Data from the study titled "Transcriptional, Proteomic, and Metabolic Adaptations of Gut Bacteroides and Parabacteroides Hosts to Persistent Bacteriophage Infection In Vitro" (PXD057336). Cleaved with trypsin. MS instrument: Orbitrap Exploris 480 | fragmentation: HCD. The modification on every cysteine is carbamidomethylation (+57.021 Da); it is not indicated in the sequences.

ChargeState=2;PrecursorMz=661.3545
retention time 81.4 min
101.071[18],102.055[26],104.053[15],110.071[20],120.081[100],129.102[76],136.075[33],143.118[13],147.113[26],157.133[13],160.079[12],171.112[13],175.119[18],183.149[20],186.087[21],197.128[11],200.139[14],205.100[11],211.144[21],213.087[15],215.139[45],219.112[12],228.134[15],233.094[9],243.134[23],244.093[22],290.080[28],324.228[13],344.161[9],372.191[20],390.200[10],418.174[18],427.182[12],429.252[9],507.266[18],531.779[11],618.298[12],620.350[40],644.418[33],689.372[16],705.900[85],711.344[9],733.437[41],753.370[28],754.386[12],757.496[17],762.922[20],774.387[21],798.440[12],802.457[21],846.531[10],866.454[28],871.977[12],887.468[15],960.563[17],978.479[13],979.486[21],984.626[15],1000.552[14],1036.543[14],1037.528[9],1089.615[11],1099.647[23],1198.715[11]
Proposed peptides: {"MTENLIIFNAR": "90%"}
PTMs: none
Calculated monoisotopic mass: 1320.6860 Da
Species: Bacteroides intestinalis
Stretches of unproven order: M1-T2, F8-A10
Identified fragments: {"102.055": "E immonium", "104.053": "M immonium", "120.081": "F immonium", "175.119": "y1", "205.100": "a2", "233.094": "b2", "507.266": "y4", "620.350": "y5", "733.437": "y6", "846.531": "y7", "960.563": "y8", "1089.615": "y9"}